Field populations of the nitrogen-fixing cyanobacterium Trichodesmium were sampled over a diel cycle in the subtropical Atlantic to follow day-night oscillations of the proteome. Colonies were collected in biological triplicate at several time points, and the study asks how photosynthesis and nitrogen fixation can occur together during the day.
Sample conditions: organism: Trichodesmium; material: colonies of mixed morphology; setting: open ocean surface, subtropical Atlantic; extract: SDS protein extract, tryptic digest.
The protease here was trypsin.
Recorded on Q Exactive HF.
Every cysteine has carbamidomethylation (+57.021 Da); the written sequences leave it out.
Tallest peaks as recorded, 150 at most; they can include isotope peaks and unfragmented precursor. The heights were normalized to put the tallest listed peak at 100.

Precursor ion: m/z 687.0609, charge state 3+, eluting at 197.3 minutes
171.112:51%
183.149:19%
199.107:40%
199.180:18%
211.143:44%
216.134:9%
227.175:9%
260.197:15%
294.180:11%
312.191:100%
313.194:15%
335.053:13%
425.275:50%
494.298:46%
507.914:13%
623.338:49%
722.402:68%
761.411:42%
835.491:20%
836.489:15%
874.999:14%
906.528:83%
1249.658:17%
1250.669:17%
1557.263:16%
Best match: TPLIIGSKEDVALVESFIK (99%)
Modifications: none; Calculated mass: 2058.1613 Da; Error: -0.2 ppm; Intensity explained: 93%; Bond coverage: 11 of 18; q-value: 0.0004; Neutral mass: 2058.161 Da; Order not shown by the fragments: T1-P2, G6-K8, E9-V11, S16-F17, I18-K19
Annotation:
260.20  y2+
494.30  y4+
623.34  y5+
722.40  y6+
835.49  y7+
906.53  y8+
1249.66  y11+
761.41  y14++
199.11  b2+
312.19  b3+
425.28  b4+
294.18  b3-H2O+
171.11  a2+
183.15  int(PL-CO)
199.18  int(LI-CO)
211.14  int(PL)
216.13  int(SK)
227.18  int(LI)
313.19  b3+ 13C
836.49  y7+ 13C
1250.67  y11+ 13C